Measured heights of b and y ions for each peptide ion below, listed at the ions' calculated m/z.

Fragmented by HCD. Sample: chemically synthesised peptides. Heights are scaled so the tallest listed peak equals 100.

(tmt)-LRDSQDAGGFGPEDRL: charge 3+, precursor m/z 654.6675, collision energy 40
132.102 2 y1
250.181 6 b2^2
288.203 47 y2
307.695 33 b3^2
315.166 8 y5^2
343.254 7 b1
343.677 2 y6^2
351.211 6 b4^2
403.230 24 y3
415.240 11 b5^2
472.754 100 b6^2
499.355 1 b2
508.272 8 b7^2
532.273 7 y4
536.783 13 b8^2
565.294 29 b9^2
614.382 3 b3
629.325 11 y5
638.828 9 b10^2
667.339 23 b11^2
686.347 24 y6
701.414 5 b4
715.865 1 b12^2
780.386 4 b13^2
833.415 4 y7
837.900 6 b14^2
890.437 6 y8
944.500 6 b6
947.458 14 y9
1015.537 1 b7
1018.495 14 y10
1072.558 1 b8
1129.580 6 b9
1133.522 3 y11
1333.670 2 b11
1348.613 1 y13

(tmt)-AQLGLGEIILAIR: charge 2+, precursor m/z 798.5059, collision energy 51
175.119 89 y1
288.203 11 y2
301.207 100 b1
359.240 13 y3
429.266 95 b2
472.324 10 y4
542.350 30 b3
585.408 5 y5
599.371 74 b4
698.492 9 y6
712.456 28 b5
769.477 44 b6
827.535 1 y7
884.556 3 y8
898.520 67 b7
997.640 1 y9
1011.604 8 b8
1054.662 4 y10
1124.688 1 b9
1167.746 1 y11

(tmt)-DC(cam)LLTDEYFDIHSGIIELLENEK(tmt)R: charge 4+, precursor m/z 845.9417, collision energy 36
175.119 6 y1
266.692 5 y2^2
345.197 5 b1
388.235 8 y4^2
452.756 1 y5^2
505.228 7 b2
509.298 2 y6^2
532.377 6 y2
565.840 8 y7^2
589.670 24 y13^3
618.312 21 b3
627.365 7 y14^3
630.361 5 y8^2
665.707 3 y15^3
686.904 12 y9^2
714.730 5 y16^3
731.396 29 b4
743.446 6 y10^2
769.085 2 y17^3
771.956 44 y11^2
775.462 4 y4
812.099 1 y18^3
815.472 100 y12^2
832.444 14 b5
876.411 6 b12^2
884.002 61 y13^2
904.505 5 y5
919.927 5 b13^2
940.544 14 y14^2
947.471 32 b6
998.057 17 y15^2
1004.980 2 b15^2
1017.589 5 y6
1061.522 2 b16^2
1069.549 2 b23^3
1071.591 13 y16^2
1076.513 51 b7
1126.043 3 b17^2
1130.673 5 y7
1153.123 3 y17^2
1182.585 1 b18^2
1217.644 2 y18^2
1239.576 17 b8
1259.716 6 y8
1275.158 2 y19^2
1325.682 1 y20^2
1372.800 5 y9
1386.645 3 b9
1501.672 25 b10
1542.905 3 y11
1614.756 7 b11
1629.937 2 y12

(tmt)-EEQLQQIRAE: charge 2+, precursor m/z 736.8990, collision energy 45
148.060 6 y1
219.098 4 y2
359.213 31 b1
375.199 11 y3
488.255 43 b2
616.314 100 b3
627.854 6 b8^2
729.398 44 b4
744.400 8 y6
857.457 45 b5
985.515 29 b6
1098.599 3 b7
1114.585 17 y9

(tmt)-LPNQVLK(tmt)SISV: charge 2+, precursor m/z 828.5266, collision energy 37
205.118 2 y2
343.254 100 b1
440.307 2 b2
554.350 4 b3
626.413 14 b7^2
657.403 3 y10^2
669.929 19 b8^2
682.409 8 b4
726.471 9 b9^2
762.492 14 y5
769.987 5 b10^2
781.477 8 b5
875.576 13 y6
894.561 5 b6
974.645 4 y7
1102.703 3 y8
1216.746 2 y9
1313.799 23 y10

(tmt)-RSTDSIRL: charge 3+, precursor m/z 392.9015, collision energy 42
132.102 7 y1
193.639 32 b1^2
237.155 4 b2^2
244.663 2 y4^2
287.679 8 b3^2
288.203 35 y2
345.193 100 b4^2
352.701 1 y6^2
386.271 3 b1
388.709 27 b5^2
401.287 10 y3
445.251 5 b6^2
488.319 33 y4
574.351 2 b3
603.346 10 y5
689.378 7 b4
704.394 4 y6
776.410 4 b5
791.426 3 y7